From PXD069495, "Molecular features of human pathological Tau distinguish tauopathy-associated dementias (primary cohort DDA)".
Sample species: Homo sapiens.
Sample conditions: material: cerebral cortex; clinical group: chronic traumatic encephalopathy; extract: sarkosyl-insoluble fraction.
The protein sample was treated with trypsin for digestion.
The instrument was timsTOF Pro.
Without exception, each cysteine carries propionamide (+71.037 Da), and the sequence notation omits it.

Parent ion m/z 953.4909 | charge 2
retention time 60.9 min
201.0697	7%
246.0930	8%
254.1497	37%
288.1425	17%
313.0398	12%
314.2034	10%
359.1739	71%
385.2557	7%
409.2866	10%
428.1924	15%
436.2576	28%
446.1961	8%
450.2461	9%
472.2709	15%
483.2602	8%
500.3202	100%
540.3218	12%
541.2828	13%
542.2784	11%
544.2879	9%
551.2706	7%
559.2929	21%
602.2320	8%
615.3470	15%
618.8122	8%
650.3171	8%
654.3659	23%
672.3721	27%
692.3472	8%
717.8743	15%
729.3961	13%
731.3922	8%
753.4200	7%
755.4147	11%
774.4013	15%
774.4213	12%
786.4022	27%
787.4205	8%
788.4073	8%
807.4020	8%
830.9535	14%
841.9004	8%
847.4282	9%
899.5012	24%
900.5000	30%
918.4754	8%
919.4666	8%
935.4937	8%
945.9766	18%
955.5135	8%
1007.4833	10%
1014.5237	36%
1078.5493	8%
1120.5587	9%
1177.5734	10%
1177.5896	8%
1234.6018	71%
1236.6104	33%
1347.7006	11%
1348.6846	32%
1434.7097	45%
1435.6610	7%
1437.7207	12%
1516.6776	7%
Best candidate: ACLISLGYDIGNDPQKK
ID confidence: 99%
Modifications: only the fixed ones; Calculated monoisotopic mass: 1904.9666 Da; Precursor error: +0.3 ppm; Share of listed intensity explained: 54%; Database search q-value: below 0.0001; Measured neutral mass: 1904.967 Da; Order not shown by the fragments: A1-C2, P14-K17
Ions assigned:
500.3202: y4
615.3470: y5
786.4022: y7
899.5012: y8
450.2461: y8(2+)
1014.5237: y9
1234.6018: y11
1347.7006: y12
1434.7097: y13
717.8743: y13(2+)
774.4013: y14(2+)
830.9535: y15(2+)
246.0930: b2
359.1739: b3
559.2929: b5
672.3721: b6
729.3961: b7
1007.4833: b9
1120.5587: b10
1177.5896: b11
385.2557: y3-18
541.2828: b5-18
654.3659: b6-18